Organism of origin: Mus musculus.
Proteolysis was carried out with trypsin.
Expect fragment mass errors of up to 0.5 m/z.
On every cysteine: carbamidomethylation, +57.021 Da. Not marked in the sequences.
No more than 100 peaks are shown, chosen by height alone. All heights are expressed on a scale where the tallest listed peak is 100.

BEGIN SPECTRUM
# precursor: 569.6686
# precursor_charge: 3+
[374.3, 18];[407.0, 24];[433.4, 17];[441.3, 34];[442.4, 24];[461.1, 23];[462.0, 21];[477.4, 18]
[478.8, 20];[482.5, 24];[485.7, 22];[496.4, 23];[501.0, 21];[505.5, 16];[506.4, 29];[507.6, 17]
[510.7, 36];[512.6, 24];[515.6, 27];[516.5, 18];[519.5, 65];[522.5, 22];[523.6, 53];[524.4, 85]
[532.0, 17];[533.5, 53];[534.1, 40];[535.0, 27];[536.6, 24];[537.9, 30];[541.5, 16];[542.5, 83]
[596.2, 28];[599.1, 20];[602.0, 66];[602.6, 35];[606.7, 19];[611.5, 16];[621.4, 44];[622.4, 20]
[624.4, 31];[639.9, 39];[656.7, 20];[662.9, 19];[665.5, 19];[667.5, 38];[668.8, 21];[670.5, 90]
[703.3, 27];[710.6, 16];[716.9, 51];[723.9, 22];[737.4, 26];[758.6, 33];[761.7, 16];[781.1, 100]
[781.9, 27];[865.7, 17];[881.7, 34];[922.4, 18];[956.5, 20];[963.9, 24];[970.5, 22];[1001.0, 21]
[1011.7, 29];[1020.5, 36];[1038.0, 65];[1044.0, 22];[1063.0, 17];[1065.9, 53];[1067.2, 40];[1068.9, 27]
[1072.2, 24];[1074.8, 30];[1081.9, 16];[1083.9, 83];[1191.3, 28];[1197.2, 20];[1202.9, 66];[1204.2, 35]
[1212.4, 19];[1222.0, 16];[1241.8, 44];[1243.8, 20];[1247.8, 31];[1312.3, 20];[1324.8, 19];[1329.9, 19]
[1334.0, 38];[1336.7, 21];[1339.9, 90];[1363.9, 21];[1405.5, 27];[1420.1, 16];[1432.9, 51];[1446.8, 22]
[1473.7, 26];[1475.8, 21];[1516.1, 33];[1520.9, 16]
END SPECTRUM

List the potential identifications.
SVVRLDGDKLIHVQK, probability 99%

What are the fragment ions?
y3 (374.3), y7²⁺ (433.4), y9²⁺ (519.5), b10²⁺ (542.5), b11²⁺ (599.1), y5 (624.4), b12²⁺ (667.5), b6 (670.5), b13²⁺ (716.9), b14²⁺ (781.1), y7 (865.7), y9 (1038.0), b10 (1083.9), b12 (1334.0), b13 (1432.9), y13 (1520.9)

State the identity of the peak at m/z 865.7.
The annotation at m/z 865.7 is y7, which stands for the last 7 residues (KLIHVQK), charge 1+.